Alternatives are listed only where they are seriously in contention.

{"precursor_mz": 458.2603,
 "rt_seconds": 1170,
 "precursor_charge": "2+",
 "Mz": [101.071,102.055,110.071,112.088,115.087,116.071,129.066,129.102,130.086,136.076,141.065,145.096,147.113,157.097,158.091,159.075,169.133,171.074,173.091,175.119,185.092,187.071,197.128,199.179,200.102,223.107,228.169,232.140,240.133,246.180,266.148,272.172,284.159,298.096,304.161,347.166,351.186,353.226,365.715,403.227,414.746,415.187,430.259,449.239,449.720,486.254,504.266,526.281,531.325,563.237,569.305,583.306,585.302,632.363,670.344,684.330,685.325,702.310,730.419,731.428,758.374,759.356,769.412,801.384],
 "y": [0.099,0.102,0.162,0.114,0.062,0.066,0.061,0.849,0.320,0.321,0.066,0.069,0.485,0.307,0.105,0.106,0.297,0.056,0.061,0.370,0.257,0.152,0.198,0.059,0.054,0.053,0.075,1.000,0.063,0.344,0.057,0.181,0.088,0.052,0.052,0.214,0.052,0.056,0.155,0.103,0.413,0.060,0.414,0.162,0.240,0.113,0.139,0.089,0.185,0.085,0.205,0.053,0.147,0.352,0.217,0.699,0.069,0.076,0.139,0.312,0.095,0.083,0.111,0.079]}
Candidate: SPVKEEVK
Match confidence: 99%
Also possible: none found
Modifications: none | Chemical formula: C40H70N10O14 | Calculated mass: 914.5073 Da | Precursor mass error: -1.4 ppm | Explained intensity: 39% | Protein match: Neurofilament heavy polypeptide (Nefh, P19246) | Measured neutral mass: 914.506 Da
Fragment matches: 102.055 -> Imm-E | 129.102 -> y1-H2O+ | 130.086 -> y1-NH3+ | 147.113 -> y1+ | 157.097 -> a2+ | 185.092 -> b2+ | 228.169 -> y2-H2O+ | 246.180 -> y2+ | 266.148 -> b3-H2O+ | 284.159 -> b3+ | 414.746 -> y7++ | 486.254 -> y4-H2O+ | 504.266 -> y4+ | 583.306 -> internal PVKEE | 632.363 -> y5+ | 670.344 -> b6+ | 731.428 -> y6+ | 769.412 -> b7+

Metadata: Origin (species): Mus musculus. Experimental condition: genotype: wild type; material: forebrain; extract: integral membrane fraction (carbonate-extracted); time: adult. Digest: trypsin.